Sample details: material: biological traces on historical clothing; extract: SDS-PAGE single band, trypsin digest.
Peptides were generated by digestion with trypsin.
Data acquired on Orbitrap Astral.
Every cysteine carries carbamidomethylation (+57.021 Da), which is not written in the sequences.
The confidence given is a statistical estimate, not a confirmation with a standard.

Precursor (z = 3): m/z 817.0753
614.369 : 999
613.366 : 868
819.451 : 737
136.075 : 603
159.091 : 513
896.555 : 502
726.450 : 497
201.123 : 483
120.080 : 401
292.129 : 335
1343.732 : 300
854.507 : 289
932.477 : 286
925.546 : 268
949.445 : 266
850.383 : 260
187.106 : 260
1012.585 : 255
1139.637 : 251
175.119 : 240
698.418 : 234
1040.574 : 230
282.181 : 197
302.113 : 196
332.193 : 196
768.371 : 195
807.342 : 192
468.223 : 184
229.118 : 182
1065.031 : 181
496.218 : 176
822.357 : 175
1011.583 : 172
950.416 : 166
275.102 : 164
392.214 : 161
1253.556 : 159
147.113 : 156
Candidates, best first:
- M[+15.9949]KVECSVVTSDWDGIIPALNAK: 0.90
Calculated monoisotopic mass: 2448.2029 Da
Intensity explained: 34%
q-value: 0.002
Peak labels: 147.113 = y_1, 159.091 = immonium W, 201.123 = y_2-17, 282.181 = internal-IPA, 332.193 = y_3, 613.366 = y_6, 726.450 = y_7, 850.383 = b_7, 896.555 = y_9, 949.445 = b_8, 1011.583 = y_10
Likely co-fragmented peptide: YQGFVDAGVPELLAR [z=2] - 175.119 = y_1, 292.129 = b_2, 496.218 = b_4, 698.418 = y_6, 854.507 = y_8, 925.546 = y_9, 1040.574 = y_10, 1139.637 = y_11, 1343.732 = y_13